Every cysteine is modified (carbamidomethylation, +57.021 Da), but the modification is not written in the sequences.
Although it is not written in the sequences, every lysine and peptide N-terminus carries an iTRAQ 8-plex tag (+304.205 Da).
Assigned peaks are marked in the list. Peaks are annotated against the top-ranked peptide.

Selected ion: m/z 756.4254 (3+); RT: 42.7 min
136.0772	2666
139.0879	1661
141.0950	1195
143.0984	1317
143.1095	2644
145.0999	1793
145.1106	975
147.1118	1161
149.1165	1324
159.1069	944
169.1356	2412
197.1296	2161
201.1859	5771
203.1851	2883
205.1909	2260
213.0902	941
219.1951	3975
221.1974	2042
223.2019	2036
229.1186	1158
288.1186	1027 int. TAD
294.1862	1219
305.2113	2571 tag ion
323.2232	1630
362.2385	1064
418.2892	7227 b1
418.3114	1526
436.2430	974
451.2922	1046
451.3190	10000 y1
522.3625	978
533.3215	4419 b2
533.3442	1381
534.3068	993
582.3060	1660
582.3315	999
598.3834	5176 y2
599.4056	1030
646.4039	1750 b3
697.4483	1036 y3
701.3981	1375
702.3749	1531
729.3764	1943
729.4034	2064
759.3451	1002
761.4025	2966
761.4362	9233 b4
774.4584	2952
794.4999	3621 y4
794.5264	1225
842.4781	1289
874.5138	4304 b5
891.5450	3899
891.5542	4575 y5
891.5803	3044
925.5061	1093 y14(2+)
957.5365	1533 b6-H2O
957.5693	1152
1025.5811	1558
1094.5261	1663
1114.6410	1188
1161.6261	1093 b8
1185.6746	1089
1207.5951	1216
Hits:
1) LDLDLTADSQPPVFK - very strong
Monoisotopic mass: 2266.2670 Da
Mass error: -5.6 ppm
From protein: Tripartite motif containing 28 (TRIM28, A0ABI8AP92)
Precursor neutral mass: 2266.254 Da
Stretches of unproven order: T6-D8, S9-Q10

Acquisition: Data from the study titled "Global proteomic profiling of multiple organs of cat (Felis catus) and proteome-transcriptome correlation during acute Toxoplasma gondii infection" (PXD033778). The material is from Felis catus. Experimental condition: time: 7 days post-infection. Digestion enzyme: trypsin. These spectra were measured on TripleTOF 5600.